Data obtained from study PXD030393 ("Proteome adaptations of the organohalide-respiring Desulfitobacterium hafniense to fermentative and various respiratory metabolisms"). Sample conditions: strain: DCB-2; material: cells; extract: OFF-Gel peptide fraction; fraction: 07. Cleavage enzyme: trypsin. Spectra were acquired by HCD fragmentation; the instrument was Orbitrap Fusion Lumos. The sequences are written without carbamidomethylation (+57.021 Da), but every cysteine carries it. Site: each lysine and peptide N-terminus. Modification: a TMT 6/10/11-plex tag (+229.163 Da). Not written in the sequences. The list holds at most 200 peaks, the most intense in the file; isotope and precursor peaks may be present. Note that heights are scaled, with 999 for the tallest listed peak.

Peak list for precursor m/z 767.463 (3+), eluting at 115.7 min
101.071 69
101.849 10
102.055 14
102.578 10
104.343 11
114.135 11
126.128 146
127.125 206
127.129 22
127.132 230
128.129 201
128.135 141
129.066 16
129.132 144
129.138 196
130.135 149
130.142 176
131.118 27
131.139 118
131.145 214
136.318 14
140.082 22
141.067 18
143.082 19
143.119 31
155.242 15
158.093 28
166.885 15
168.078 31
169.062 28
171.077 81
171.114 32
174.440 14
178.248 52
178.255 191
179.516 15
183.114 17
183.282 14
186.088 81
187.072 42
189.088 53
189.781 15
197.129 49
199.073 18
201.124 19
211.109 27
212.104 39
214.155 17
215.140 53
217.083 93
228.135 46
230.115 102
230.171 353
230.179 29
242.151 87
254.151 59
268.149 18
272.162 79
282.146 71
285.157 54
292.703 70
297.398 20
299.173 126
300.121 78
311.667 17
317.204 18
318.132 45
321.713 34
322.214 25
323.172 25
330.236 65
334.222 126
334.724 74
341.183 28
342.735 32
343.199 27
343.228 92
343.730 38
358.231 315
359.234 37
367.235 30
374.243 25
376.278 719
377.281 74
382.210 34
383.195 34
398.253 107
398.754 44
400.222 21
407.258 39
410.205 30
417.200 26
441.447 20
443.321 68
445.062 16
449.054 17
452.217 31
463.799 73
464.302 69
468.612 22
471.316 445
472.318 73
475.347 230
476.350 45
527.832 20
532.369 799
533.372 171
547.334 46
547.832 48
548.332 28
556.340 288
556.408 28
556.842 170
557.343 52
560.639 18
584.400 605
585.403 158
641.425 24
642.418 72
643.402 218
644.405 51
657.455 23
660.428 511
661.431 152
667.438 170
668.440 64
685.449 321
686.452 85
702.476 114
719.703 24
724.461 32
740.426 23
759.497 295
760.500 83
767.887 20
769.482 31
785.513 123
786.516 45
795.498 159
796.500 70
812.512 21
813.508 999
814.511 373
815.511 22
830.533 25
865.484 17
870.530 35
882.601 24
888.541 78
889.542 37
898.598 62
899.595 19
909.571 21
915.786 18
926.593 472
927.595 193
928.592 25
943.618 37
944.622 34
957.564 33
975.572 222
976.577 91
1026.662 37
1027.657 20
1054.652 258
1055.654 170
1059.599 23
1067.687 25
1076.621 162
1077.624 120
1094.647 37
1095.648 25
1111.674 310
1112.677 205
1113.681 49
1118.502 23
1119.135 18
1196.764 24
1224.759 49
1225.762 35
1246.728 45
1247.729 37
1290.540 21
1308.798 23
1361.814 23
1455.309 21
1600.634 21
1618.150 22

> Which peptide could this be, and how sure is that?
QILTQLQGLTSEVQGVK 0.99

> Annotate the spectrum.
376.28: y1 | 475.35: y2 | 532.37: y3 | 660.43: y4 | 759.50: y5 | 888.54: y6 | 975.57: y7 | 1076.62: y8 | 1246.73: y10 | 358.23: b1 | 471.32: b2 | 584.40: b3 | 685.45: b4 | 813.51: b5 | 926.59: b6 | 1054.65: b7 | 1111.67: b8 | 1224.76: b9 | 642.42: y4-18 | 643.40: y4-17 | 870.53: y6-18 | 957.56: y7-18 | 1059.60: y8-17 | 667.44: b4-18 | 795.50: b5-18 | 909.57: b6-17 | 1094.65: b8-17 | 330.24: a1 | 443.32: a2 | 556.41: a3 | 657.46: a4 | 785.51: a5 | 898.60: a6 | 1026.66: a7 | 1196.76: a9 | 143.12: internal-GL-28 | 158.09: internal-QG-28 | 171.08: internal-TS-18 | 171.11: internal-GL | 186.09: internal-QG | 189.09: internal-TS | 197.13: internal-LT-18 | 199.07: internal-SE-18 | 212.10: internal-TQ-18 | 214.16: internal-QL-28 | 215.14: internal-LT | 217.08: internal-SE | 228.14: internal-VQ | 230.12: internal-TQ | 242.15: internal-QL | 254.15: internal-GLT-18 | 272.16: internal-GLT | 285.16: internal-VQG | 299.17: internal-LQG | 300.12: internal-TSE-18 | 318.13: internal-TSE | 343.20: internal-LTQ | 400.22: internal-QGLT | 417.20: internal-TSEV | 101.07: imm(Q) | 102.06: imm(E) | 230.17: whole tag | 126.13: reporter | 127.13: reporter | 127.13: reporter | 127.13: reporter | 128.13: reporter | 128.14: reporter | 129.13: reporter | 129.14: reporter | 130.14: reporter | 130.14: reporter | 131.14: reporter | 131.15: reporter | 359.23: b1 iso1 | 377.28: y1 iso1 | 472.32: b2 iso1 | 476.35: y2 iso1 | 533.37: y3 iso1 | 585.40: b3 iso1 | 644.41: y4-17 iso1 | 661.43: y4 iso1 | 668.44: b4-18 iso1 | 686.45: b4 iso1 | 760.50: y5 iso1 | 786.52: a5 iso1 | 796.50: b5-18 iso1 | 814.51: b5 iso1 | 815.51: b5 iso2 | 889.54: y6 iso1 | 899.60: a6 iso1 | 927.60: b6 iso1 | 928.59: b6 iso2 | 976.58: y7 iso1 | 1027.66: a7 iso1 | 1055.65: b7 iso1 | 1077.62: y8 iso1 | 1095.65: b8-17 iso1 | 1112.68: b8 iso1 | 1113.68: b8 iso2 | 1225.76: b9 iso1 | 1247.73: y10 iso1

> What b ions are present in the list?
b1, b2, b3, b4, b5, b6, b7, b8 and b9.

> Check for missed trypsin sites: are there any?
It has none.

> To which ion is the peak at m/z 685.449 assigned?
m/z: 685.449 | Ion: b4 | Description: the first 4 residues (QILT), charge 1+